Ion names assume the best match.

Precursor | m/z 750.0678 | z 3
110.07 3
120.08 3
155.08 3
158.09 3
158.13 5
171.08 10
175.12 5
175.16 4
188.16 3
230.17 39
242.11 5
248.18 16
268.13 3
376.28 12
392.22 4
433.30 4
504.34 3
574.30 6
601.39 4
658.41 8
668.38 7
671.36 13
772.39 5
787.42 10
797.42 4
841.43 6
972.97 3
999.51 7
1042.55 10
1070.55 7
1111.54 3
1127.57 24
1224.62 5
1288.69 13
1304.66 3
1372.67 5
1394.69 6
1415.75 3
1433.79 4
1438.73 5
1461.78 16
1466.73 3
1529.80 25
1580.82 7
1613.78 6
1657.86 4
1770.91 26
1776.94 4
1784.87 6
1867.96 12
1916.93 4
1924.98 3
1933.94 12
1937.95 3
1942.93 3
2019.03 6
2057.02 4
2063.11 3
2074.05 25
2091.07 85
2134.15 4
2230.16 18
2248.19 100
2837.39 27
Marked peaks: 376.28 -> y1 +K(+229.16), 668.38 -> y3 +YE, 797.42 -> y4 +E, 1461.78 -> y7 +FC(+57.02)K(+229.16), 2063.11 -> y10 +EK(+229.16)D, 2134.15 -> y11 +A, 787.42 -> b5, 1580.82 -> b9, 158.09 -> a2, 2248.19 -> parent, 120.08 -> imm(F), 230.17 -> intact tag
Potential peptides:
1. NAEK(+229.16)DFC(+57.02)K(+229.16)EYEK(+229.16) (likely)
Measured neutral mass: 2247.182 Da

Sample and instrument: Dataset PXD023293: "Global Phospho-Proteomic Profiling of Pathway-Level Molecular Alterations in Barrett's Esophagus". The origin of the sample is Homo sapiens. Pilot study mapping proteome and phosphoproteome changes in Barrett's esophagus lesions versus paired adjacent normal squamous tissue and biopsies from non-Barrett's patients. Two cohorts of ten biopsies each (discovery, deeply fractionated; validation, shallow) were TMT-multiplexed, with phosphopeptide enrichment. Recorded for this sample: material: esophageal biopsy; multiplexed: Barrett's esophagus, paired adjacent normal and non-Barrett's control biopsies. Digest: trypsin. Acquisition instrument: Q Exactive HF-X. The software merged each recognised isotope cluster into one peak at charge 1.